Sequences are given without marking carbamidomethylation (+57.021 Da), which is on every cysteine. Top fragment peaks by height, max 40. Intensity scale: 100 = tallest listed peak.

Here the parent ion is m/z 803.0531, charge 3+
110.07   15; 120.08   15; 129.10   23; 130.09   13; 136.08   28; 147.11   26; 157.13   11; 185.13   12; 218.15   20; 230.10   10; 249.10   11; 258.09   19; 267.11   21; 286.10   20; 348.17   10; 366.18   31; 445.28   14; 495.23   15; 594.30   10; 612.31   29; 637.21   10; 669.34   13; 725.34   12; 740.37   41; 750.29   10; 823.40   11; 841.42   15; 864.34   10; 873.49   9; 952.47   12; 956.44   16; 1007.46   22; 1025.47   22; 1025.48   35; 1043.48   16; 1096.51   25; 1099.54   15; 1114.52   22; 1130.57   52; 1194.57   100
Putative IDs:
#1 EHVFVGATDSAVPCTM[Oxidation]MINLAK (60%)
#2 EHVFVGATDSAVPCTMM[Oxidation]INLAK (40%)
From protein: Glutaminyl-peptide cyclotransferase (LOC118264153, A0A9R0CXC6)
Species: Spodoptera frugiperda
Annotated peaks (top candidate): Imm-H (110.07), Imm-F (120.08), y1-H2O (129.10), y1-NH3 (130.09), y1 (147.11), int LA-CO (157.13), int LA (185.13), y2 (218.15), int PC-CO (230.10), b2-H2O (249.10), int PC (258.09), b2 (267.11), b3-H2O (348.17), b3 (366.18), y4 (445.28), b4-H2O (495.23), b5-H2O (594.30), b5 (612.31), int PCTM[Oxidation]M (637.21), b6 (669.34), b7 (740.37), b8-H2O (823.40), b8 (841.42), y8-CH4SO (873.49), b9 (956.44), b10-H2O (1025.47), b10 (1043.48), b11-H2O (1096.51), b11 (1114.52), y10-CH4SO (1130.57), y10 (1194.57)

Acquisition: The study covers Spodoptera frugiperda and Trichoplusia ni. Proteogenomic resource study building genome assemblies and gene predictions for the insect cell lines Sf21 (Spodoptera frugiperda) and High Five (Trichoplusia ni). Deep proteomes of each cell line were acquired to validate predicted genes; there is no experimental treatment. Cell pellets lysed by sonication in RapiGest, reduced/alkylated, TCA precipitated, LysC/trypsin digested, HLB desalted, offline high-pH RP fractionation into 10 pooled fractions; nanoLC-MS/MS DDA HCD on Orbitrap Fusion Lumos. The proteins were cleaved with trypsin. Multiply charged fragments may be listed at their singly charged m/z, since the data were charge-deconvoluted.